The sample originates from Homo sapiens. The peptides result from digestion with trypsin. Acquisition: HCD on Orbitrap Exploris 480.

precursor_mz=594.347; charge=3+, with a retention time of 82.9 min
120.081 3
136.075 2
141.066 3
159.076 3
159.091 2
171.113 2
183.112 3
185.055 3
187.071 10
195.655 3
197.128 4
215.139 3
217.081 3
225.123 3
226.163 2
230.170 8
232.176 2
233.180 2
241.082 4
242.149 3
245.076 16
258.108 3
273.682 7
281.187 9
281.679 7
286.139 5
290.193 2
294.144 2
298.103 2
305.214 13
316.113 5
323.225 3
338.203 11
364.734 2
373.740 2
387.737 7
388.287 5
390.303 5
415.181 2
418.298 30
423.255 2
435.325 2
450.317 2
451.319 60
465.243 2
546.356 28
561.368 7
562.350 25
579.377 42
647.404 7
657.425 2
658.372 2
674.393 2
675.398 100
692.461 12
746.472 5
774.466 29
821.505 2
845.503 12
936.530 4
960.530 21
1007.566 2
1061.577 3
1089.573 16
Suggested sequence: (+304.21)-IQEVADELQK(+304.21) [0.99]
PTMs: a TMTpro tag on the N-terminus and a TMTpro tag on K10; Chemical formula: C66[13C]14H135N15[15N]4O25; Calculated mass: 1780.0228 Da; Explained intensity: 82%; Cleavages seen: 9 of 9; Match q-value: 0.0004; Taxon: Homo sapiens; Precursor neutral mass: 1780.019 Da; Order taken from the database: none
Peak identities: 159.08 -> internal-AD-CO, 171.11 -> internal-VA, 187.07 -> internal-AD, 217.08 -> internal-DE-CO, 226.16 -> y_1++, 242.15 -> internal-LQ, 245.08 -> internal-DE, 258.11 -> internal-QE, 281.68 -> y_2-NH3++, 286.14 -> internal-VAD, 290.19 -> y_2++, 298.10 -> internal-ADE-H2O, 305.21 -> cleaved tag, 316.11 -> internal-ADE, 390.30 -> a_1, 415.18 -> internal-EVAD, 418.30 -> b_1, 451.32 -> y_1, 546.36 -> b_2, 561.37 -> y_2-H2O, 562.35 -> y_2-NH3, 579.38 -> y_2, 647.40 -> a_3, 658.37 -> b_3-NH3, 675.40 -> b_3, 692.46 -> y_3, 746.47 -> a_4, 774.47 -> b_4, 821.51 -> y_4, 845.50 -> b_5, 936.53 -> y_5, 960.53 -> b_6, 1007.57 -> y_6, 1061.58 -> a_7, 1089.57 -> b_7